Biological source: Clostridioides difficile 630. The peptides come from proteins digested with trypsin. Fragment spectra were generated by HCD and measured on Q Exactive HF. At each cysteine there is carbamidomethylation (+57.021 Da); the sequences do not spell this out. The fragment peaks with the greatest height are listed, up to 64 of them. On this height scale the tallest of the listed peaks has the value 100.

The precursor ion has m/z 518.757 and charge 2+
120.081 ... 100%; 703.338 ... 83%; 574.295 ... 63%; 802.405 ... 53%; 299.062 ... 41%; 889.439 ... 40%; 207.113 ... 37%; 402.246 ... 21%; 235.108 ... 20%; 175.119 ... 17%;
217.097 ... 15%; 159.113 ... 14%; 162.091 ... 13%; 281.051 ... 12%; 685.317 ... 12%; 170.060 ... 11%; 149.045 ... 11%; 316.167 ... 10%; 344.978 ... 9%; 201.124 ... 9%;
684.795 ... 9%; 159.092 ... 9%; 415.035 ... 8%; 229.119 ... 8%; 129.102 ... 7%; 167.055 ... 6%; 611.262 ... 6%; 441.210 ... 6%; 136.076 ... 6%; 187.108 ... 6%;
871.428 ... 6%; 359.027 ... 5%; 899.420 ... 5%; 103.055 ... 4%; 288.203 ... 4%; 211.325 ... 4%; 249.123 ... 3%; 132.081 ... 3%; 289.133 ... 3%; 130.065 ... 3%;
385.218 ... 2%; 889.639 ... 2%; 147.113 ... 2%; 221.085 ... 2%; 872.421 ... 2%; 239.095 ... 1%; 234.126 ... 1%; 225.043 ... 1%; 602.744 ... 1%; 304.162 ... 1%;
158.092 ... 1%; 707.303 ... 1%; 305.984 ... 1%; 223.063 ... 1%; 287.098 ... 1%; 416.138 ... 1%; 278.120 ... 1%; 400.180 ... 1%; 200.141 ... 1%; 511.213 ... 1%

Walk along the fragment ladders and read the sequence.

The uncharged mass of the precursor at m/z 518.757 (2+) is 1035.499 Da.

y series, C-terminal residue first, counted from water plus a proton (19.018):
y1 175.119: +156.101 = R
y2 288.203: +113.084 = L/I
y3 402.246: +114.043 = N
y5 574.295: +172.049 = a gap that could be D + G
y6 703.338: +129.043 = E
y7 802.405: +99.067 = V
y8 889.439: +87.034 = S
Interval from the last y ion to the full peptide (MH+): 147.07 = F

So far the sequence reads FSVE<gap 172.049>NLR, with masses in place of the unread parts. Each L may be isoleucine.

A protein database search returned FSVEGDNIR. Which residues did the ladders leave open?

GD weighs 172.048, for the gap of 172.049.
Its calculated mass is 1035.499 Da, and the precursor gives 1035.499.

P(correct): 99%
Assignments: y_1 = 175.119, y_2 = 288.203, y_3 = 402.246, y_5 = 574.295, y_6 = 703.338, y_7 = 802.405, y_8 = 889.439, b_2 = 235.108, y_1-NH3 = 158.092, y_3-NH3 = 385.218, y_8-H2O = 871.428, b_2-H2O = 217.097, b_3-H2O = 316.167, a_2 = 207.113, int SV-CO = 159.113, int SV = 187.108, int VE-CO = 201.124, int VE = 229.119, int GDN = 287.098, imm F = 120.081